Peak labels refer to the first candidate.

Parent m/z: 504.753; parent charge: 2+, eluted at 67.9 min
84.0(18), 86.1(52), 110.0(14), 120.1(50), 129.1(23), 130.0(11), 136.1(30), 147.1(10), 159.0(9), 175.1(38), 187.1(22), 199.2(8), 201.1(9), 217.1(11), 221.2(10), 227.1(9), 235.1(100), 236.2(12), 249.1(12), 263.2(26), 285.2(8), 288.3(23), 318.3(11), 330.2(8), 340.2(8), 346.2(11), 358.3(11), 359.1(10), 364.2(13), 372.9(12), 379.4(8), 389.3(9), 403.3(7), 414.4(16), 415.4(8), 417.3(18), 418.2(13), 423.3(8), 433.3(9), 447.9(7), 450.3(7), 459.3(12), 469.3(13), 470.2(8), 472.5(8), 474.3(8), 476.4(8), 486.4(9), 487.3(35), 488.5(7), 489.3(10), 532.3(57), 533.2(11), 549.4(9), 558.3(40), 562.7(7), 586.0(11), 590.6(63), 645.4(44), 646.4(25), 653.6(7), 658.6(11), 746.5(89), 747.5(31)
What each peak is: L/I immonium (86.1), F immonium (120.1), y1+ (175.1), a2+ (235.1), b2+ (263.2), y2+ (288.3), b3-H2O+ (346.2), b3+ (364.2), y3+ (417.3), b4-H2O+ (459.3), y4+ (532.3), y4+ isotope (533.2), y5+ (645.4), y6+ (746.5), y6+ isotope (747.5)
Hits:
1) DFTLDELR [high]
Molecular formula: C44H69N11O16
Monoisotopic mass: 1007.4924 Da
Share of listed intensity explained: 47%
Bond coverage: 6 of 7
Protein: Cytochrome b5 family heme/steroid binding domain-containing protein (TGME49_276990, A0A125YP82)
Protein positions: 73-80
Precursor neutral mass: 1007.491 Da

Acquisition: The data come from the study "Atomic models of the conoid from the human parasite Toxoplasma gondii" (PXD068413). Species: Toxoplasma gondii. The proteins were cleaved with trypsin. What were the spectra measured on? Orbitrap Eclipse. The fragment scans are low resolution (about ±0.5 m/z).